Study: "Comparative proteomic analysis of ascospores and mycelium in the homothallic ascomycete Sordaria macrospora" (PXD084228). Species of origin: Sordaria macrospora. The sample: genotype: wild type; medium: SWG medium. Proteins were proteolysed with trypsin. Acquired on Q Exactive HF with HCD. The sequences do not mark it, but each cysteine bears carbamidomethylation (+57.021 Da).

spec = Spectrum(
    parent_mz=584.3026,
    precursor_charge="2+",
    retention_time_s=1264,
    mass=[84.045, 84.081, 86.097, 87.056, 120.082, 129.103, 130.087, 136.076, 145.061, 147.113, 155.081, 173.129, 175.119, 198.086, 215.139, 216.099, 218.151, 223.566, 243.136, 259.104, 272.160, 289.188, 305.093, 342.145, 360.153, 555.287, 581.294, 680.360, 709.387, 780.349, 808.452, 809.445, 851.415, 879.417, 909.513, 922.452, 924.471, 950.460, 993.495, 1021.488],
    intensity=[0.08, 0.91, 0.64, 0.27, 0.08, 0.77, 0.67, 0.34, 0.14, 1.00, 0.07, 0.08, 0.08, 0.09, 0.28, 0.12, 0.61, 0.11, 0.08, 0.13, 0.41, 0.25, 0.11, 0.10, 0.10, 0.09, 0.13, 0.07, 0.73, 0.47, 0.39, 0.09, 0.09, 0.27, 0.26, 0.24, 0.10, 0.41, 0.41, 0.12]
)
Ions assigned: 147.11: y1; 218.15: y2; 289.19: y3; 709.39: y7; 808.45: y8; 909.51: y9; 145.06: b2; 259.10: b3; 360.15: b4; 780.35: b8; 879.42: b9; 950.46: b10; 1021.49: b11; 129.10: y1-18; 130.09: y1-17; 272.16: y3-17; 342.15: b4-18; 993.50: a11; 198.09: int. NT-18; 216.10: int. NT; 84.08: imm. K-17; 86.10: imm. L/I; 87.06: imm. N
Best hit: SGNTVGLEVAAK + a sodium ion in place of a proton (+21.982 Da) (site open) - 90%
Protein: Mitochondrial outer membrane protein porin (SMACR_05582, A0A8S8ZFN7)
Protein positions: 213-224